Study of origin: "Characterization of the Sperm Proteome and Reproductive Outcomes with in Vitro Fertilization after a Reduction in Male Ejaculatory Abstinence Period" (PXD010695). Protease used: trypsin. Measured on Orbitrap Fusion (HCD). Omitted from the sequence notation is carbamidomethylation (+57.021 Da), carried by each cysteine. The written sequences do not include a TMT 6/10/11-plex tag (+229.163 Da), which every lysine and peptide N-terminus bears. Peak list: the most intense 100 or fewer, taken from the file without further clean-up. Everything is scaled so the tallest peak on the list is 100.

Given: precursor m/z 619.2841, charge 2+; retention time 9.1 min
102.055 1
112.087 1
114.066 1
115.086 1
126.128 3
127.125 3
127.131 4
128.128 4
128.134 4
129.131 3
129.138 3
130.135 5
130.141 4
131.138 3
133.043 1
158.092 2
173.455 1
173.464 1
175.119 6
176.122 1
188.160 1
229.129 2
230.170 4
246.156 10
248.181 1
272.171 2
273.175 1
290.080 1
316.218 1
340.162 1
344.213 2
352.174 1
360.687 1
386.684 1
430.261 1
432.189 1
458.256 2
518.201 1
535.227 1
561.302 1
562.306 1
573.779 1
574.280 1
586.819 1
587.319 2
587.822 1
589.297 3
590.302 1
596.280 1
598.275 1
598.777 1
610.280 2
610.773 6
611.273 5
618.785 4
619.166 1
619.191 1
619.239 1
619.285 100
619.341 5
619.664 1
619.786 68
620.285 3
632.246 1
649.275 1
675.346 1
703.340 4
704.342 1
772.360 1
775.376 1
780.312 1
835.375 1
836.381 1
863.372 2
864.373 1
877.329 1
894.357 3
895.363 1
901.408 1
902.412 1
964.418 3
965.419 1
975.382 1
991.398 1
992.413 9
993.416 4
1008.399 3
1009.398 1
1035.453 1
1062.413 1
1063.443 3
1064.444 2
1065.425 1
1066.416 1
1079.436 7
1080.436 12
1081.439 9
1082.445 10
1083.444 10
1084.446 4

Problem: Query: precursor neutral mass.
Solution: 1236.554 Da; that is (m/z − 1.00728) times 2.

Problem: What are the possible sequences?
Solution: NNMNCEAR - 0.99

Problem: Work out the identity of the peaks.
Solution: 102.055 -> imm. E; 112.087 -> imm. R-NH3; 126.128 -> reporter; 127.125 -> reporter; 127.131 -> reporter; 128.128 -> reporter; 128.134 -> reporter; 129.131 -> reporter; 129.138 -> reporter; 130.135 -> reporter; 130.141 -> reporter; 131.138 -> reporter; 133.043 -> imm. C(cam); 158.092 -> y1-NH3; 175.119 -> y1; 176.122 -> y1 13C; 229.129 -> y2-NH3; 230.170 -> intact tag; 246.156 -> y2; 290.080 -> internal CE; 316.218 -> a1; 344.213 -> b1; 430.261 -> a2; 458.256 -> b2; 518.201 -> y4-NH3; 535.227 -> y4; 561.302 -> a3; 589.297 -> b3; 590.302 -> b3 13C; 610.280 -> precursor-H2O 2+; 610.773 -> precursor-NH3 2+; 611.273 -> precursor-NH3 2+ 13C; 619.285 -> precursor 2+; 619.786 -> precursor 2+ 13C; 620.285 -> precursor 2+ 13C2; 632.246 -> y5-NH3; 649.275 -> y5; 675.346 -> a4; 703.340 -> b4; 704.342 -> b4 13C; 780.312 -> y6; 835.375 -> a5; 836.381 -> a5 13C; 863.372 -> b5; 864.373 -> b5 13C; 877.329 -> y7-NH3; 894.357 -> y7; 895.363 -> y7 13C; 964.418 -> a6; 965.419 -> a6 13C; 975.382 -> b6-NH3; 992.413 -> b6; 993.416 -> b6 13C; 1035.453 -> a7; 1063.443 -> b7; 1064.444 -> b7 13C

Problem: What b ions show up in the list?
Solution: b1, b2, b3, b4, b5, b6 and b7.

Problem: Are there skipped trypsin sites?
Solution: No.

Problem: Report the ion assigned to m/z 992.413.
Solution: The ion b6 gives the peak at m/z 992.413; it corresponds to the first 6 residues (NNMNCE), charge 1+.

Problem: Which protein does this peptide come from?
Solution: Protein Njmu-R1 (C17orf75, Q9HAS0), residues 178 to 185.